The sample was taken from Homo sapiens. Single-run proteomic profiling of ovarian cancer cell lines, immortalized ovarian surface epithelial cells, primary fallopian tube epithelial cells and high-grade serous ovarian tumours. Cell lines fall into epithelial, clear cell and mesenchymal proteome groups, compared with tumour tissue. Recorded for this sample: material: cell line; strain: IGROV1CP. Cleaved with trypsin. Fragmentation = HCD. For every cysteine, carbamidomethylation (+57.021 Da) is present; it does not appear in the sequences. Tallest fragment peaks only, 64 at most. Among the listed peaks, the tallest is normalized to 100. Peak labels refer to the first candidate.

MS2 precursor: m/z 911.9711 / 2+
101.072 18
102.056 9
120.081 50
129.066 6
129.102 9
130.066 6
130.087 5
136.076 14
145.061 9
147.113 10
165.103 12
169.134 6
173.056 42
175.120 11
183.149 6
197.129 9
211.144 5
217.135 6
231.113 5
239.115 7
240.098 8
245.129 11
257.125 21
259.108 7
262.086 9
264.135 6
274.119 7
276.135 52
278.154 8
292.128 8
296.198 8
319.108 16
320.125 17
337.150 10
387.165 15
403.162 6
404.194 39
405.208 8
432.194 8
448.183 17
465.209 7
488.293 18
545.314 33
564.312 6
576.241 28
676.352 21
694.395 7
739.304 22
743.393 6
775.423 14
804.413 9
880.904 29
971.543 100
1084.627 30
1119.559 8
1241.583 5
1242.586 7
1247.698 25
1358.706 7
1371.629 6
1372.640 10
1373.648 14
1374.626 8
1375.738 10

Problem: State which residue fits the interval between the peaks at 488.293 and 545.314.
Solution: Difference 57.021, in line with glycine (G) (residue mass 57.021).

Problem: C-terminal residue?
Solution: K, lysine.

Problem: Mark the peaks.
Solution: 147.113 y1, 278.154 y2, 488.293 y4, 545.314 y5, 676.352 y6, 775.423 y7, 971.543 y9, 1084.627 y10, 1247.698 y11, 1375.738 y12, 173.056 b1, 320.125 b2, 448.183 b3, 576.241 b4, 739.304 b5, 129.102 y1-H2O, 130.087 y1-NH3, 145.061 a1, 292.128 a2, 169.134 internal PV-CO, 183.149 internal LP-CO, 197.129 internal PV, 211.144 internal LP, 257.125 internal QQ, 276.135 internal FQ, 296.198 internal PVV, 404.194 internal FQQ, 101.072 imm. Q, 102.056 imm. E, 120.081 imm. F, 136.076 imm. Y

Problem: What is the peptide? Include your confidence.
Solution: [+43.0058]-EFQQYLPVVMGPLMK (0.99)